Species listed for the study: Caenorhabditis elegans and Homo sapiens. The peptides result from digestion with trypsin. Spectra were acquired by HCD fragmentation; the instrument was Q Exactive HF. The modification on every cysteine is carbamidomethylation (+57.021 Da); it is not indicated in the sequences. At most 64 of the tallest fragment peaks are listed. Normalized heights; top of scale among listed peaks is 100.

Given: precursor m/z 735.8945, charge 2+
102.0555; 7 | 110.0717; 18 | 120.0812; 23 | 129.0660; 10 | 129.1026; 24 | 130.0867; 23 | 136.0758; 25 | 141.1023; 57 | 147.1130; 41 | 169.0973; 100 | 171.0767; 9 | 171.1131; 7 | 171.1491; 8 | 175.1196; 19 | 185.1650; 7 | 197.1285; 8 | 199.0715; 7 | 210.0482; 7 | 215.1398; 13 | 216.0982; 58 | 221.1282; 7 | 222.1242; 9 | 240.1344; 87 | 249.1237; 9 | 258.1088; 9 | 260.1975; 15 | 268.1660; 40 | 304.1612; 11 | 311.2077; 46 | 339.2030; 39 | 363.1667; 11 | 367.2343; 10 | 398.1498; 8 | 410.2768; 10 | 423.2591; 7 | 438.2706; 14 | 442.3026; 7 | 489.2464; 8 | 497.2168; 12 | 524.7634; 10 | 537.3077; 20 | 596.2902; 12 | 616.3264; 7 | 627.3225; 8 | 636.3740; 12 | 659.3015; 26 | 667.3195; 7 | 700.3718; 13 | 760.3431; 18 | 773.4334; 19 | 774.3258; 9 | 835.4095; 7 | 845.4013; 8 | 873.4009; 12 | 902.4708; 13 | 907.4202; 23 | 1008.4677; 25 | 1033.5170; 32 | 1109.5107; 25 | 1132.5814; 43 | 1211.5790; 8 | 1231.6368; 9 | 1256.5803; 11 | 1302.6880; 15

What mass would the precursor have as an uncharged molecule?
Result 1469.774 Da; calc: (m/z − 1.00728) × 2.

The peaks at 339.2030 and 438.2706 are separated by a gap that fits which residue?
Observed 99.0676, residue mass 99.0684, matched to valine (V).

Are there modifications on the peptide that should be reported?
Nope.

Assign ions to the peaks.
102.0555 [E immonium] | 110.0717 [H immonium] | 129.1026 [y1-H2O] | 130.0867 [y1-NH3] | 136.0758 [Y immonium] | 141.1023 [a2] | 147.1130 [y1] | 169.0973 [b2] | 171.1131 [internal AV] | 222.1242 [b3-H2O] | 240.1344 [b3] | 260.1975 [y2] | 268.1660 [internal PAV] | 311.2077 [a4] | 339.2030 [b4] | 367.2343 [internal PAVV] | 398.1498 [internal MEH] | 410.2768 [a5] | 423.2591 [y3] | 438.2706 [b5] | 497.2168 [internal VMEH] | 524.7634 [b10^2+] | 537.3077 [y4] | 616.3264 [y10^2+] | 636.3740 [y5] | 700.3718 [y12^2+] | 773.4334 [y6] | 835.4095 [b8] | 902.4708 [y7] | 1033.5170 [y8] | 1132.5814 [y9] | 1211.5790 [b11] | 1231.6368 [y10] | 1302.6880 [y11]

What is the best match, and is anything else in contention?
APAVVMEHVNYIK
Posterior probability: 99%